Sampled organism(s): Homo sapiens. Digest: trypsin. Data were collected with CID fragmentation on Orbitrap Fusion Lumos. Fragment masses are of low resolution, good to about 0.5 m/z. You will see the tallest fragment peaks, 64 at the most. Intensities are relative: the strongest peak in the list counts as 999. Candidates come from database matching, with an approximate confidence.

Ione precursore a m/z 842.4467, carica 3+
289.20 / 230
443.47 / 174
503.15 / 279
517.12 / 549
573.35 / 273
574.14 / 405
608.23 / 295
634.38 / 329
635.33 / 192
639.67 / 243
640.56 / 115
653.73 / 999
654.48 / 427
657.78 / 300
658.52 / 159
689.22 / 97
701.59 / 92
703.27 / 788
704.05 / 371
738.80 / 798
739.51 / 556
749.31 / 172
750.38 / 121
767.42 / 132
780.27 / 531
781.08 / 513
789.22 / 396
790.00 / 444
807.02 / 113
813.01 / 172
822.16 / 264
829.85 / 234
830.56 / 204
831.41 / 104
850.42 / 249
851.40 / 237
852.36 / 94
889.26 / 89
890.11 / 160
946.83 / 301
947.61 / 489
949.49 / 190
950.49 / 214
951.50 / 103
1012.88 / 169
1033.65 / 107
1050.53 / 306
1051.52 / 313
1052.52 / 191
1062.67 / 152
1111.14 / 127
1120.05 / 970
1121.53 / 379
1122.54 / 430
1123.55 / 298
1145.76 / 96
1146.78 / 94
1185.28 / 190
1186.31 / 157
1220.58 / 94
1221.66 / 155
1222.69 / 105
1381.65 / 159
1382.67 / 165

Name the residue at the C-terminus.
R (arginine).

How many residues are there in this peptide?
The peptide has 18 residues.

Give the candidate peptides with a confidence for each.
(+229.16)-K(+229.16)NPSFIC(+57.02)VATVTDMVDNR
Match confidence: 0.99

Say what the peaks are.
653.73 b7^2, 738.80 b9^2, 703.27 b8^2, 517.12 b5^2, 789.22 b10^2, 1121.53 y10, 634.38 y5, 1050.53 y9, 946.83 b13^2, 503.15 y4, 573.35 b6^2, 850.42 y7, 289.20 y2, 949.49 y8, 443.47 b4^2, 749.31 y6, 1145.76 b6, 1220.58 y11, 701.59 b2, 889.26 b12^2

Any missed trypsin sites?
The missed-cleavage count is 1, with no cut after K1.